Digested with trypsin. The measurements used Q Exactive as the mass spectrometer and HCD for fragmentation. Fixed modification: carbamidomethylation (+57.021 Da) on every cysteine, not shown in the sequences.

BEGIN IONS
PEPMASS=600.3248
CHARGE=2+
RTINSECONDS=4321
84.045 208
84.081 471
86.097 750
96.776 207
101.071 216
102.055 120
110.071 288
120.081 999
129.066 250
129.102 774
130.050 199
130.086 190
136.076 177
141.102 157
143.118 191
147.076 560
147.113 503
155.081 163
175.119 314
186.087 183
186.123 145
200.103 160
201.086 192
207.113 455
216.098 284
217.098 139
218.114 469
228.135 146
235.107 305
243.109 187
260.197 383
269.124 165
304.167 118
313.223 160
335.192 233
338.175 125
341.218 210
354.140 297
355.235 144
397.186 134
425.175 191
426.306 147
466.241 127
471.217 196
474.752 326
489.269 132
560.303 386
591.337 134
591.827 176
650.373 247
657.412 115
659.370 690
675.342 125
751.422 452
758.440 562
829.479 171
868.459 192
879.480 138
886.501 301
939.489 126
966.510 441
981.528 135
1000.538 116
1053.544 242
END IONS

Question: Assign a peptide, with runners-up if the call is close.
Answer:
1. AGANGAVVAENVK: very strong, 99%

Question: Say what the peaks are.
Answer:
84.045 → Imm-E-H2O
84.081 → Imm-K-NH3
101.071 → a2
102.055 → Imm-E
129.066 → b2
129.102 → y1-H2O
130.086 → y1-NH3
147.113 → y1
200.103 → b3
228.135 → internal GAV
243.109 → internal GAN
341.218 → internal AVVA
354.140 → b5-NH3
425.175 → b6-NH3
489.269 → y4
560.303 → y5
659.370 → y6
758.440 → y7
829.479 → y8
886.501 → y9
1000.538 → y10
1053.544 → b12

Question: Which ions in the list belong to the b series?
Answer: b2, b3 and b12.

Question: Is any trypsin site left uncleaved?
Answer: The peptide contains none.